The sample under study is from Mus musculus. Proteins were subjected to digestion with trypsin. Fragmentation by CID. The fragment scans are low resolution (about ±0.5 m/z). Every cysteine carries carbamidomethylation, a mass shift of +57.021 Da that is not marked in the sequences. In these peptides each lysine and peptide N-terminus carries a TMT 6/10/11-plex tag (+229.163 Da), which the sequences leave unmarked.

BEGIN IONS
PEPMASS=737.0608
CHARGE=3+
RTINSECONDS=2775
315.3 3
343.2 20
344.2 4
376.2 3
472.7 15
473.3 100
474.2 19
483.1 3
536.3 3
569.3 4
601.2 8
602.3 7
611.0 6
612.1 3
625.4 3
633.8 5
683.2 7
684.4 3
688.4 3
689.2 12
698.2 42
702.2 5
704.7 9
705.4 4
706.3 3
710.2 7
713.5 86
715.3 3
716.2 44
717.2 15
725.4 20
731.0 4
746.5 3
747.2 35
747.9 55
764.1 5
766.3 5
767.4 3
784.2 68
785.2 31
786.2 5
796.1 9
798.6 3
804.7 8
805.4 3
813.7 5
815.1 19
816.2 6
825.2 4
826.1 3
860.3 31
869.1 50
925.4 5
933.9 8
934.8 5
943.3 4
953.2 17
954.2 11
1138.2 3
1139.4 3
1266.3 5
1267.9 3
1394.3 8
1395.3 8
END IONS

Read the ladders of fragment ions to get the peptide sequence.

At charge 3+, a precursor m/z of 737.0608 gives a neutral mass of 2208.161 Da.

y ladder, starting at 19.018 for water plus a proton, read from the C-terminus:
y1 376.2: +357.2 = K(+229.16)
y2 473.3: +97.1 = P
y3 601.2: +127.9 = Q
y4 716.2: +115.0 = D
y5 815.1: +98.9 = V
y6 943.3: +128.2 = Q
From: last y ion; to: whole peptide (MH+); difference: 1265.9 = a gap of unknown composition

b series from the N-terminal end, starting value H+ (1.007):
b1 343.2: +342.2 = L/I with the terminal +229.16
b3 569.3: +226.1 = a gap that may be E + P, or L/I + L/I (this step gives no order)
b4 683.2: +113.9 = N
b5 784.2: +101.0 = T
b? 1138.2: +354.0 = a gap of unknown composition
b? 1266.3: +128.1 = Q

These singly charged ions give only part of the sequence: L<gap 226.1>NT<gap 354.0>QQVDQPK. I and L are not distinguished.

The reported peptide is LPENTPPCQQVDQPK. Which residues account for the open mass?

- PE: calculated 226.095, observed 226.1
- PPC(cam): calculated 354.136, observed 354.0
Its calculated mass is 2208.161 Da, and the precursor gives 2208.161.

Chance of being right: 99%
Interpreted peaks:
y_1: 376.2
y_2: 473.3
y_3: 601.2
y_4: 716.2
y_5: 815.1
y_6: 943.3
y_6++: 472.7
y_7++: 536.3
y_10++: 713.5
y_14++: 933.9
b_1: 343.2
b_3: 569.3
b_4: 683.2
b_5: 784.2
b_8: 1138.2
b_9: 1266.3
b_9++: 633.8
b_10++: 698.2
b_11++: 747.9
b_12++: 804.7
b_13++: 869.1
b_5-H2O: 766.3
b_10-H2O++ or b_10-NH3++: 689.2
y_10-NH3++ or y_10-H2O++: 704.7
b_12-H2O++ or b_12-NH3++: 796.1
precursor-H2O+++: 731.0
y_2 isotope: 474.2
b_4 isotope: 684.4
y_4 isotope: 717.2
b_5-H2O isotope: 767.4
b_5 isotope: 785.2
y_5 isotope: 816.2